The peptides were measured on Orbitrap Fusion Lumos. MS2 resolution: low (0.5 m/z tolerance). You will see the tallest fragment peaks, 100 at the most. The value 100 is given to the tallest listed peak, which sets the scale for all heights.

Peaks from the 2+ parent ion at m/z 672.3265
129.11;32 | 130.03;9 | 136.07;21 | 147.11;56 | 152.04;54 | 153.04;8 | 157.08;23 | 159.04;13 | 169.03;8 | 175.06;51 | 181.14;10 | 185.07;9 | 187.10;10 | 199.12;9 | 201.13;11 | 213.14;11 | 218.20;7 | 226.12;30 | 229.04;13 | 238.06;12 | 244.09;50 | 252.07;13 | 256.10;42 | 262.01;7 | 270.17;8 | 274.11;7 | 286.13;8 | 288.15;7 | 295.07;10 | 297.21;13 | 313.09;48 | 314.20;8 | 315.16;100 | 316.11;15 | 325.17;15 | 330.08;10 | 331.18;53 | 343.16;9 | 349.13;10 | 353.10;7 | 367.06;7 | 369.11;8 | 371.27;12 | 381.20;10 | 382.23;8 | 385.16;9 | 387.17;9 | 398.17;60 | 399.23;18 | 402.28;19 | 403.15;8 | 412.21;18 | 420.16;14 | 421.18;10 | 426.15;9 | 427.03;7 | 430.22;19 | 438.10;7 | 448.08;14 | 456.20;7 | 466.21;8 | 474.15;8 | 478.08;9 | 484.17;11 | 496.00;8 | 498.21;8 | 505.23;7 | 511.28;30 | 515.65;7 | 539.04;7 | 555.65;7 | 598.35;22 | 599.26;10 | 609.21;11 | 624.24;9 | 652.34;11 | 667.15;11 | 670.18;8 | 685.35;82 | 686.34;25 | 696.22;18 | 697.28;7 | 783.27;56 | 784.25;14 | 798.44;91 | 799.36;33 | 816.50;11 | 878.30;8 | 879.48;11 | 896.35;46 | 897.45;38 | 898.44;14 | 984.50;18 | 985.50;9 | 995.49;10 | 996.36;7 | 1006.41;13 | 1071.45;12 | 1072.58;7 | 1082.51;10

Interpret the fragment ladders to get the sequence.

The precursor at m/z 672.3265 with charge 2+ has a neutral mass of 1342.638 Da.

Reading from the C-terminal end, the y series starts at water plus a proton (19.018):
y1 147.11: +128.09 = K/Q
y2 218.20: +71.09 = A
y3 315.16: +96.96 = P
y5 609.21: +294.05 = perhaps F + F, or F + M(+15.99), or M + Y, or M(+15.99) + M(+15.99) (order unknown)
y6 696.22: +87.01 = S
y7 783.27: +87.05 = S
y8 896.35: +113.08 = L/I
y9 995.49: +99.14 = V
y10 1082.51: +87.02 = S
Delta mass, final y ion to intact peptide (MH+): 261.14 = perhaps F + N, or M(+15.99) + N (order unknown)

b series from the N-terminal end, starting value H+ (1.007):
b2 175.06: +174.05 = perhaps A + C, or S + S (order unknown)
b3 262.01: +86.95 = S
b4 349.13: +87.12 = S
b5 448.08: +98.95 = V

So far the sequence reads <174.05>SSVLSS<294.05>PA(K/Q), with masses in place of the unread parts. I and L are not distinguished.

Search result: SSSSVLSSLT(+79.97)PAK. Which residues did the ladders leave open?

SS accounts for the 174.05 gap (calc. 174.064).
LT(+79.97) accounts for the 294.05 gap (calc. 294.098).
Its calculated mass is 1342.638 Da, and the precursor gives 1342.638.

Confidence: high, 98%
Peaks accounted for: 315.16 [y3] | 798.44 [y8-H3PO4] | 685.35 [y7-H3PO4] | 398.17 [y4-H3PO4] | 783.27 [y7] | 147.11 [y1] | 331.18 [b4-H2O] | 175.06 [b2] | 244.09 [b3-H2O] | 896.35 [y8] | 799.36 [y8-H3PO4 13C] | 129.11 [y1-H2O] | 511.28 [y5-H3PO4] | 686.34 [y7-H3PO4 13C] | 157.08 [b2-H2O] | 598.35 [y6-H3PO4] | 430.22 [b5-H2O] | 399.23 [y4-H3PO4 13C] | 696.22 [y6] | 984.50 [y10-H3PO4] | 784.25 [y7 13C] | 420.16 [a5] | 448.08 [b5] | 297.21 [y3-H2O] | 609.21 [y5] | 1082.51 [y10] | 995.49 [y9] | 599.26 [y6-H3PO4 13C] | 349.13 [b4] | 985.50 [y10-H3PO4 13C] | 498.21 [y9 2+] | 697.28 [y6 13C] | 218.20 [y2] | 996.36 [y9 13C] | 262.01 [b3]